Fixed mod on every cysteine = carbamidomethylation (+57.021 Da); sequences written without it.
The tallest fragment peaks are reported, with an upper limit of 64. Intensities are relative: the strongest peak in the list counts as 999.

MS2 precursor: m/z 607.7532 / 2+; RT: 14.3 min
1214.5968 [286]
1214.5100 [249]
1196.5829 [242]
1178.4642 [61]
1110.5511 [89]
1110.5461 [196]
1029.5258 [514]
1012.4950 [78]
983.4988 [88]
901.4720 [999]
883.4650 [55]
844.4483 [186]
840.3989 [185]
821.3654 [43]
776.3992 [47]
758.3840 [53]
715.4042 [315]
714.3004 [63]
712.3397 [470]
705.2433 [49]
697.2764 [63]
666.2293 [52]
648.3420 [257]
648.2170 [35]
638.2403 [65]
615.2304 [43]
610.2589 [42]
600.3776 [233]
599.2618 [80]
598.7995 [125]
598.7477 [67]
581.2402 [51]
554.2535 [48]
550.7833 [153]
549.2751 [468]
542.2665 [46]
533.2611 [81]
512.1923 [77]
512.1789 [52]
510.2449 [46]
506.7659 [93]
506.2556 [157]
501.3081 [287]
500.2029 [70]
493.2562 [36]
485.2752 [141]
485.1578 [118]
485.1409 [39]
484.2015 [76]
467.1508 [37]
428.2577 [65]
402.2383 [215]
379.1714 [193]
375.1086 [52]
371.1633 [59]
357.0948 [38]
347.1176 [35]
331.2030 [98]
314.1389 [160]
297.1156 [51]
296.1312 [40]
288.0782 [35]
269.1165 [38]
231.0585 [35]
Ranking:
1. DDGSQYGLGM(ox)R (confident, 99%)
Formula: C48H75N15O20S
Calculated mass: 1213.5034 Da
Mass error: -9.5 ppm
Intensity explained: 27%
Cleavages seen: 6 of 10
Measured neutral mass: 1213.492 Da
Explained peaks:
1214.5968 [286] <?>
1214.5100 [249] <?>
1196.5829 [242] <?>
1178.4642 [61] <?>
1110.5511 [89] <?>
1110.5461 [196] <?>
1029.5258 [514] <?>
1012.4950 [78] <?>
983.4988 [88] <?>
901.4720 [999] <?>
883.4650 [55] <?>
844.4483 [186] <?>
840.3989 [185] <y7>
821.3654 [43] <?>
776.3992 [47] <y7-64>
758.3840 [53] <?>
715.4042 [315] <?>
714.3004 [63] <?>
712.3397 [470] <y6>
705.2433 [49] <b7-18>
697.2764 [63] <?>
666.2293 [52] <b6>
648.3420 [257] <y6-64>
648.2170 [35] <b6-18>
638.2403 [65] <?>
615.2304 [43] <?>
610.2589 [42] <?>
600.3776 [233] <?>
599.2618 [80] <?>
598.7995 [125] <?>
598.7477 [67] <precursor-18^2>
581.2402 [51] <?>
554.2535 [48] <?>
550.7833 [153] <?>
549.2751 [468] <y5>
542.2665 [46] <?>
533.2611 [81] <?>
512.1923 [77] <?>
512.1789 [52] <?>
510.2449 [46] <?>
506.7659 [93] <?>
506.2556 [157] <?>
501.3081 [287] <?>
500.2029 [70] <?>
493.2562 [36] <?>
485.2752 [141] <y5-64>
485.1578 [118] <b5-18>
485.1409 [39] <?>
484.2015 [76] <?>
467.1508 [37] <?>
428.2577 [65] <y4-64>
402.2383 [215] <?>
379.1714 [193] <y3>
375.1086 [52] <b4>
371.1633 [59] <?>
357.0948 [38] <b4-18>
347.1176 [35] <a4>
331.2030 [98] <?>
314.1389 [160] <?>
297.1156 [51] <?>
296.1312 [40] <?>
288.0782 [35] <b3>
269.1165 [38] <?>
231.0585 [35] <b2>

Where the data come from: Enzyme used for proteolysis: trypsin.